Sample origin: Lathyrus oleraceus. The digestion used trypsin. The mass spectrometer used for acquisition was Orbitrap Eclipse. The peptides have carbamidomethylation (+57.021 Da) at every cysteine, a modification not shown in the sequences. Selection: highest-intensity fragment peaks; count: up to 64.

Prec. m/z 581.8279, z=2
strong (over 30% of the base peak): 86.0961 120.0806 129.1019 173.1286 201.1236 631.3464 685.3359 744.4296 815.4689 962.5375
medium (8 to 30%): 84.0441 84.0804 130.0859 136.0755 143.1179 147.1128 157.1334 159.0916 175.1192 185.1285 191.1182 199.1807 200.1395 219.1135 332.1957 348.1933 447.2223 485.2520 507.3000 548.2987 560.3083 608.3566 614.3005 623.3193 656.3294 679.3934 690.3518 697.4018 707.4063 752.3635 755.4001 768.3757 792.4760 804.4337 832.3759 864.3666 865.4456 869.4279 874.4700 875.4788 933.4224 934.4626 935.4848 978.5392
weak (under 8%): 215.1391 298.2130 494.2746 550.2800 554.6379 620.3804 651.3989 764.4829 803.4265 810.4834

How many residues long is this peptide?
11 residues in total.

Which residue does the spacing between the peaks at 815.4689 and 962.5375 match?
Observed difference: 147.0686. Matching residue: phenylalanine (F). Residue mass: 147.0684.

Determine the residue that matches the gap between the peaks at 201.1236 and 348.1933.
The separation is 147.0697, consistent with phenylalanine (F) at residue mass 147.0684.

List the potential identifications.
TVFALALDNAK
Confidence: near certain

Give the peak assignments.
immonium K-NH3 = 84.0804, immonium L/I = 86.0961, immonium F = 120.0806, y(1)-H2O = 129.1019, y(1)-NH3 = 130.0859, y(1) = 147.1128, int. AL-CO = 157.1334, a(2) = 173.1286, int. AL = 185.1285, int. FA-CO = 191.1182, y(2)-H2O = 200.1395, b(2) = 201.1236, int. FA = 219.1135, int. LAL = 298.2130, y(3) = 332.1957, b(3) = 348.1933, y(4) = 447.2223, y(5) = 560.3083, y(6) = 631.3464, y(7) = 744.4296, y(8) = 815.4689, y(9) = 962.5375

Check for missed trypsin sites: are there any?
No missed cleavages.

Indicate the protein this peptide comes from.
Chlorophyllase (KIW84_010900, A0A9D4YM58, Pisum sativum), residues 143 to 153.